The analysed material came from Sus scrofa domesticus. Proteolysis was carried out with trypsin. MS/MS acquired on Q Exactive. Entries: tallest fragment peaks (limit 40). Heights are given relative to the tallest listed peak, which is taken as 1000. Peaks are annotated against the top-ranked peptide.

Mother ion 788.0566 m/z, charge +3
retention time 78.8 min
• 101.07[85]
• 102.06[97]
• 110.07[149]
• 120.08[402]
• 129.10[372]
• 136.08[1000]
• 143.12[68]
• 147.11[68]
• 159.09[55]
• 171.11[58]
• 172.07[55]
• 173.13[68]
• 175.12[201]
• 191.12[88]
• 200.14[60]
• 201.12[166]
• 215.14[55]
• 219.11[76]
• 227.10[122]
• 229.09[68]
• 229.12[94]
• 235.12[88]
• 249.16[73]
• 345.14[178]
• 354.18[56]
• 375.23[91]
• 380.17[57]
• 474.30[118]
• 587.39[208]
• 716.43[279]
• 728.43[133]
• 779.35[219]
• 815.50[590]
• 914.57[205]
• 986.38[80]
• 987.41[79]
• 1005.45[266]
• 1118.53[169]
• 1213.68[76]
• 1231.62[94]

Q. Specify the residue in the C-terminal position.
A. That is arginine (R).

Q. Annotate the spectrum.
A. 102.06: immonium E, 120.08: immonium F, 136.08: immonium Y, 143.12: internal-AV-CO, 171.11: internal-AV, 172.07: internal-GN, 173.13: internal-VT-CO, 175.12: y1, 191.12: a2, 201.12: internal-VT, 219.11: b2, 229.09: internal-GGN, 229.12: internal-VE, 375.23: y3, 474.30: y4, 587.39: y5, 716.43: y6, 815.50: y7, 914.57: y8

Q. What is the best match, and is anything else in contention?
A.
  FADDM[+15.9949]YNLYGGNAVVELVTVR (prob. 0.90)

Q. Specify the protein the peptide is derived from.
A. Renin receptor (ATP6AP2, A0A8D0HWR8), residues 250 to 270; it is shared, with other genes numbering 1.

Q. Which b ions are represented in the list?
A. b2.

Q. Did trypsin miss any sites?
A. No.

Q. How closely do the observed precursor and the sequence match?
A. Error in ppm: +7.1 (calculated m/z 788.0510).